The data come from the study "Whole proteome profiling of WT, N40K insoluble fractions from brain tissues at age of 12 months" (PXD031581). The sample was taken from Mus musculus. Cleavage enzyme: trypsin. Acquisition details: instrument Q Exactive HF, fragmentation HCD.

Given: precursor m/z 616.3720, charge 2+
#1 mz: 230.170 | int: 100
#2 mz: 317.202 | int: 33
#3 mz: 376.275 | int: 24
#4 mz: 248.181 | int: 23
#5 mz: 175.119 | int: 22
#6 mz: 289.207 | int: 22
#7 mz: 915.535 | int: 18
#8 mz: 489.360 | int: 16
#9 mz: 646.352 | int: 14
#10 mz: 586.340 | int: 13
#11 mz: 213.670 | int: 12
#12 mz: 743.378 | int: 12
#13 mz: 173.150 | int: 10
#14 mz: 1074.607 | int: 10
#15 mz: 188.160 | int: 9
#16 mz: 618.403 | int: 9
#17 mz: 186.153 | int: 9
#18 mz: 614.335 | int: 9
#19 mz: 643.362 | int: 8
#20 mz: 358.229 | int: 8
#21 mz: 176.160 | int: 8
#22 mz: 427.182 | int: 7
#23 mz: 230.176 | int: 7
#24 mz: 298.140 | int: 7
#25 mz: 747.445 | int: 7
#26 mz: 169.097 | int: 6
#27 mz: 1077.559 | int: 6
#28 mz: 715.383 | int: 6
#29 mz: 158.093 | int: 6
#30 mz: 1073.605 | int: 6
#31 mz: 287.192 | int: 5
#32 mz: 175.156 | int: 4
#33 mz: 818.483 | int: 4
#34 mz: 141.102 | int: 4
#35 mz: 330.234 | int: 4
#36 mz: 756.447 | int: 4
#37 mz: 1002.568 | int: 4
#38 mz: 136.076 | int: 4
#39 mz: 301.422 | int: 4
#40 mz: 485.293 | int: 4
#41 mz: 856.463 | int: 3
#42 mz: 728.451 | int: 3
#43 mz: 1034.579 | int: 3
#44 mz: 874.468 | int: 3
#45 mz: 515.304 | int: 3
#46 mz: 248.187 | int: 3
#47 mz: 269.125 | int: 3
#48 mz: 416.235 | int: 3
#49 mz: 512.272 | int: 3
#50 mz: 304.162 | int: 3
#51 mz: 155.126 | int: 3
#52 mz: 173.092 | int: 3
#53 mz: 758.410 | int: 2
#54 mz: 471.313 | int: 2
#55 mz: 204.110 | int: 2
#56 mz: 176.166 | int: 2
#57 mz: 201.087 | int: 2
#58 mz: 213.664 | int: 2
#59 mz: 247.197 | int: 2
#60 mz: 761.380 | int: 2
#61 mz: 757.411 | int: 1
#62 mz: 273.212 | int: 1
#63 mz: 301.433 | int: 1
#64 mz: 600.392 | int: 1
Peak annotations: 376.275: y1, 489.360: y2, 618.403: y3, 747.445: y4, 818.483: y5, 915.535: y6, 317.202: b1, 485.293: b3, 614.335: b4, 743.378: b5, 856.463: b6, 600.392: y3-H2O, 289.207: a1, 715.383: a5, 298.140: int(PAE), 427.182: int(PAEE), 230.170: cleaved tag
Call: [TMT6plex]-SPAEELK[TMT6plex]
Certainty: high
Modified residues: a TMT 6/10/11-plex tag on the N-terminus and a TMT 6/10/11-plex tag on K7
Molecular formula: C49[13C]8H96N10[15N]2O17
Mass error: +5.6 ppm
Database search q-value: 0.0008
Protein: Ribosomal protein S6 kinase delta-1 (Rps6kc1, Q8BLK9)
Protein positions: 331-337
Measured neutral mass: 1230.729 Da
Stretches of unproven order: none
Probably mixed in: [TMT6plex]-QLDGITAER [z=2] - 175.119: y1, 304.162: y2, 471.313: b2, 586.340: b3, 643.362: b4, 646.352: y6, 756.447: b5, 761.380: y7, 874.468: y8